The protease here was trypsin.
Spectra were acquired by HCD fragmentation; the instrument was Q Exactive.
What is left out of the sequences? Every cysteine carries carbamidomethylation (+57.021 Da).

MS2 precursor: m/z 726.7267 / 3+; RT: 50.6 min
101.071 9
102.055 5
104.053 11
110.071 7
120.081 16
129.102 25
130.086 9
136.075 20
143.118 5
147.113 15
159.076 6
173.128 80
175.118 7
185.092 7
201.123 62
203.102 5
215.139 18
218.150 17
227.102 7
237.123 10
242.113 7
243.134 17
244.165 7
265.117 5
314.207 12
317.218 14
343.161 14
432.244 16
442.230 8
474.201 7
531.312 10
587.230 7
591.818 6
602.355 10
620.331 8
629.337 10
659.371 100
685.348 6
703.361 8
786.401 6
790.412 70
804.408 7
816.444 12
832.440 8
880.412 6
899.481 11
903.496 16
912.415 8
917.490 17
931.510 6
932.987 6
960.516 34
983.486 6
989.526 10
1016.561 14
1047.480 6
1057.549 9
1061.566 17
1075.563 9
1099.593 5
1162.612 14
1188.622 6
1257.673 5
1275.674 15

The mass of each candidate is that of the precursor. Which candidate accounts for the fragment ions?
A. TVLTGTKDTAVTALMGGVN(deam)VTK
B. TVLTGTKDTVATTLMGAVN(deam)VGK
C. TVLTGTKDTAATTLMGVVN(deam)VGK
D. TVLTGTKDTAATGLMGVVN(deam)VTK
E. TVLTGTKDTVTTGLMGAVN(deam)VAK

Option E, TVLTGTKDTVTTGLMGAVN(deam)VAK. Matches (b and y ions) = 7 for A, 9 for B, 7 for C, 7 for D and 20 for E.

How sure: near certain, 99%
Ion assignments: 147.113 [y1]; 218.150 [y2]; 317.218 [y3]; 432.244 [y4]; 531.312 [y5]; 602.355 [y6]; 659.371 [y7]; 790.412 [y8]; 903.496 [y9]; 960.516 [y10]; 1061.566 [y11]; 1162.612 [y12]; 932.987 [y19++]; 989.526 [y20++]; 201.123 [b2]; 314.207 [b3]; 816.444 [b8]; 917.490 [b9]; 1016.561 [b10]; 1275.674 [b13]; 129.102 [y1-H2O]; 130.086 [y1-NH3]; 899.481 [b9-H2O]; 1099.593 [b11-H2O]; 1257.673 [b13-H2O]; 629.337 [b13-H2O++]; 173.128 [a2]; 159.076 [internal TG]; 185.092 [internal TT-H2O]; 203.102 [internal TT]; 215.139 [internal LT]; 343.161 [internal GAVN(deam)]; 104.053 [immonium M]